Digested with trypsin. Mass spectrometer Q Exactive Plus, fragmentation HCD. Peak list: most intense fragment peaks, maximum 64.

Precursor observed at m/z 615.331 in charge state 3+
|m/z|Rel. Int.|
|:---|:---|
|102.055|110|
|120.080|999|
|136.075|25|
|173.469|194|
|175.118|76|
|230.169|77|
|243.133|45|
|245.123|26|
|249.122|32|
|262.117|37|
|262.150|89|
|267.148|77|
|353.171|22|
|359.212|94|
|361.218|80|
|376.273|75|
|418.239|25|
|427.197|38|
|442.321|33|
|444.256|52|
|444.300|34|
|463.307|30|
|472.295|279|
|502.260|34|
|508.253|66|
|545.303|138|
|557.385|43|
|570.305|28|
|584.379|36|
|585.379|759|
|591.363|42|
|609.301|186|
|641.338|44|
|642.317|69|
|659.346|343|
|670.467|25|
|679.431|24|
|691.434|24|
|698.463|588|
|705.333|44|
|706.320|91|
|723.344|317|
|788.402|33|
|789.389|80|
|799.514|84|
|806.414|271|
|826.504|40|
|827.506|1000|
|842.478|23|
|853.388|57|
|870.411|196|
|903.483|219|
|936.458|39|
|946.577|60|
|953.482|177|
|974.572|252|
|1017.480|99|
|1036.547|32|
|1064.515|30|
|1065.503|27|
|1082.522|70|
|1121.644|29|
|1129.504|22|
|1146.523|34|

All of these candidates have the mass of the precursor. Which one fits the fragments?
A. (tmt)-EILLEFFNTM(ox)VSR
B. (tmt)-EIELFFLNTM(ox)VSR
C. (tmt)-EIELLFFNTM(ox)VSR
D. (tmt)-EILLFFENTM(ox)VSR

Candidate A, (tmt)-EILLEFFNTM(ox)VSR. b and y ions matched in the spectrum: 16 for A, 9 for B, 13 for C and 12 for D.

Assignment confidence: 99%
Explained peaks: 102.055: imm. E | 120.080: imm. F | 175.118: y1+ | 230.169: whole tag | 243.133: internal LE | 245.123: y2-NH3+ | 262.117: internal FN | 262.150: y2+ | 353.171: y6-H2O++ | 359.212: b1+ | 361.218: y3+ | 427.197: y7-NH3++ | 444.256: y4-CH4SO+ | 444.300: a2+ | 472.295: b2+ | 508.253: y4+ | 545.303: y5-CH4SO+ | 557.385: a3+ | 585.379: b3+ | 609.301: y5+ | 659.346: y6-CH4SO+ | 670.467: a4+ | 698.463: b4+ | 705.333: y6-H2O+ | 706.320: y6-NH3+ | 723.344: y6+ | 799.514: a5+ | 806.414: y7-CH4SO+ | 827.506: b5+ | 853.388: y7-NH3+ | 870.411: y7+ | 946.577: a6+ | 953.482: y8-CH4SO+ | 974.572: b6+ | 1017.480: y8+ | 1082.522: y9-CH4SO+ | 1121.644: b7+ | 1129.504: y9-NH3+ | 1146.523: y9+